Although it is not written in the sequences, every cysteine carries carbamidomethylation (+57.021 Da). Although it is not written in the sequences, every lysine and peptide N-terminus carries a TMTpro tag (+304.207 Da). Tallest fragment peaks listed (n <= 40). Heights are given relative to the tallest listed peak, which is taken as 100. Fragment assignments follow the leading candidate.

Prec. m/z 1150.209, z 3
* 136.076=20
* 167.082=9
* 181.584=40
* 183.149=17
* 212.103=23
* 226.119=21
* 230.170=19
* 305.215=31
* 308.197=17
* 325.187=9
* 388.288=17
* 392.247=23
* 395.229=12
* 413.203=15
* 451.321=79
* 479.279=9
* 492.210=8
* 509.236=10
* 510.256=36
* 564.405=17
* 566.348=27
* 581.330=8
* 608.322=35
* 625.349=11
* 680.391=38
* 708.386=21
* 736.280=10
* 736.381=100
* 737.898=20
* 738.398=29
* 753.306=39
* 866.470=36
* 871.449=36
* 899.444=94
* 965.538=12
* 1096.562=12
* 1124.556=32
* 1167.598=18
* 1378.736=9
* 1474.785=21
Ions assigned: 451.32 [y1]; 566.35 [y2]; 680.39 [y3]; 866.47 [y4]; 965.54 [y5]; 1167.60 [y7]; 1474.79 [y10]; 737.90 [y10++]; 392.25 [b1]; 479.28 [b2]; 608.32 [b3]; 736.38 [b4]; 899.44 [b5]; 1124.56 [b7]; 708.39 [a4]; 871.45 [a5]; 1096.56 [a7]; 212.10 [internal-PN]; 226.12 [internal-PQ]; 308.20 [internal-PPI]; 325.19 [internal-PNL]; 395.23 [internal-PPIS]; 413.20 [internal-PISD]; 510.26 [internal-PPISD]; 136.08 [immonium Y]; 305.22 [whole tag]; 738.40 [y10++ isotope]
Ranking:
  SSEQYPQPNLS(ph)DEDPPISDVWNDK, probability 0.99
Molecular formula: C135[13C]14H225N32[15N]4O55P | Explained intensity: 79% | Bonds covered: 13 of 23 | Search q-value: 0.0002 | From protein: Rhoptry protein (PF3D7_1466900, Q8IKG8) | Measured neutral mass: 3447.605 Da | Residues whose order the peaks leave open: P6-Q7, P8-D14, P15-I17, S18-D19

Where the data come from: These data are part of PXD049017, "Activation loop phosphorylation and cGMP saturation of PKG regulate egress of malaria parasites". The sample was sourced from Plasmodium falciparum 3D7. Experimental condition: strain: 3D7; material: schizonts; treatment: compound 2 for 2 h then washout for 15 min; extract: phosphopeptides (SMOAC TiO2 and Fe-NTA), high pH reversed-phase fraction; tmt mix: PKG-GFP control, pkg T695A and pkg T695E lines (rapamycin treated), 3 biological x 2 technical replicates; fraction: 4. The protein sample was treated with trypsin for digestion. Fragmentation: HCD; instrument: Orbitrap Eclipse.